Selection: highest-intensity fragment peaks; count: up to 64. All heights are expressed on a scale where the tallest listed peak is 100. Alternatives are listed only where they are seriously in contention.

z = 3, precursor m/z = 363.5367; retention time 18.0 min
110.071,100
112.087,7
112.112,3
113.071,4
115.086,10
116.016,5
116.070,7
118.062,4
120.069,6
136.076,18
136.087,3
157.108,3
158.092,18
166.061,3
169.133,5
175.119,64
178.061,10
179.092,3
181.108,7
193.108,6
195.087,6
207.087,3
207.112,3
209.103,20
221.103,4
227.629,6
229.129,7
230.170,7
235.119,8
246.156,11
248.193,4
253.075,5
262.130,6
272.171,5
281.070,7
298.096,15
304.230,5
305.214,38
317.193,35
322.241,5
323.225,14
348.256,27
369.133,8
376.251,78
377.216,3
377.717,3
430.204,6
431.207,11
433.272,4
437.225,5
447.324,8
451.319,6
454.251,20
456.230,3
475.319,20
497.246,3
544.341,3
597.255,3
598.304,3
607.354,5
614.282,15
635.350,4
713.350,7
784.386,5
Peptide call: (tmtpro)-AVC(cam)HAAR
Posterior probability: 99%
Modifications: a TMTpro tag on the N-terminus and carbamidomethylation on C3; Calculated monoisotopic mass: 1087.5881 Da; Matched intensity: 71%; Backbone bonds with an ion: 6 of 6; Protein match: Target of EGR1 protein 1 (Toe1, Q9D2E2); Location: 87-93; Observed mass: 1087.588 Da; Order not fixed by the main ion series: none
Assignments: immonium H (110.071), immonium R-NH3 (112.087), y1-H2O+ (157.108), y1-NH3+ (158.092), y1+ (175.119), int HA-CO (181.108), int HA (209.103), y4++ (227.629), y2-NH3+ (229.129), y2+ (246.156), int C(cam)H (298.096), tag ion (305.214), y3+ (317.193), a1+ (348.256), int C(cam)HA (369.133), b1+ (376.251), y4-NH3+ (437.225), a2+ (447.324), y4+ (454.251), b2+ (475.319), y5-NH3+ (597.255), a3+ (607.354), y5+ (614.282), b3+ (635.350), y6+ (713.350)

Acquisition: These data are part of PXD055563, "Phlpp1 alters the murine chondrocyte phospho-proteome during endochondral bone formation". The sample was sourced from Mus musculus. Protease used: trypsin. Measured on Orbitrap Fusion Lumos.